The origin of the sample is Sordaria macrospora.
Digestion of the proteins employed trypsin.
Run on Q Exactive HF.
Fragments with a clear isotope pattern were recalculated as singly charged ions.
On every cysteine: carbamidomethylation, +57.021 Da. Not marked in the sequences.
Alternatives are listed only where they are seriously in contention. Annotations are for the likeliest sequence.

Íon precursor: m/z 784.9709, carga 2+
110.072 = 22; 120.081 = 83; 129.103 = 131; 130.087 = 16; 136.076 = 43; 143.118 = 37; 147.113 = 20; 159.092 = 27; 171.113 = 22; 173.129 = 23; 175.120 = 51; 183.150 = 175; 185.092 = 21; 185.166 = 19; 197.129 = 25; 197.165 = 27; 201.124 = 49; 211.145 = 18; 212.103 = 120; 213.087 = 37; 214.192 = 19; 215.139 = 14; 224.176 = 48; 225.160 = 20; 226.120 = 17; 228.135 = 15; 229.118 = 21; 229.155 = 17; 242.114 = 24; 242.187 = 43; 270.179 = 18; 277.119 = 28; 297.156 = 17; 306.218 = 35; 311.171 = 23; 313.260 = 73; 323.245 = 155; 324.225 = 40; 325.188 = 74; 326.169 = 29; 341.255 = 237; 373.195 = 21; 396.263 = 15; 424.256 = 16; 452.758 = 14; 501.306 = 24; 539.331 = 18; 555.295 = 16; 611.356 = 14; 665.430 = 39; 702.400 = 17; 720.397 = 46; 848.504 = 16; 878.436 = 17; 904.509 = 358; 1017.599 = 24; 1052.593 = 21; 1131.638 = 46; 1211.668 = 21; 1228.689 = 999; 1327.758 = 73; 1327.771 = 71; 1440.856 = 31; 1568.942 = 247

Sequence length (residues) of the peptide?
13 residues.

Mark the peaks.
m/z 175.120: y1
m/z 904.509: y7
m/z 452.758: y7++
m/z 1017.599: y8
m/z 1131.638: y9
m/z 1228.689: y10
m/z 1327.758: y11
m/z 242.187: b2
m/z 341.255: b3
m/z 665.430: b6
m/z 1211.668: y10-NH3
m/z 224.176: b2-H2O
m/z 225.160: b2-NH3
m/z 323.245: b3-H2O
m/z 324.225: b3-NH3
m/z 214.192: a2
m/z 313.260: a3
m/z 1568.942: precursor
m/z 183.150: internal-IP-CO
m/z 197.129: internal-VP
m/z 211.145: internal-IP
m/z 212.103: internal-PN
m/z 228.135: internal-NI
m/z 311.171: internal-VPN
m/z 325.188: internal-PNI
m/z 424.256: internal-LVPN
m/z 120.081: F immonium

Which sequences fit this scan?
KLVPNIPFQMLLR (confidence 99%)

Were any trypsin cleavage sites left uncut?
Total missed: 1 (after K1).

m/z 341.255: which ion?
m/z 341.255 is due to b3, that is, the first 3 residues (KLV), charge 1+.

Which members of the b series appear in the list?
b2, b3 and b6.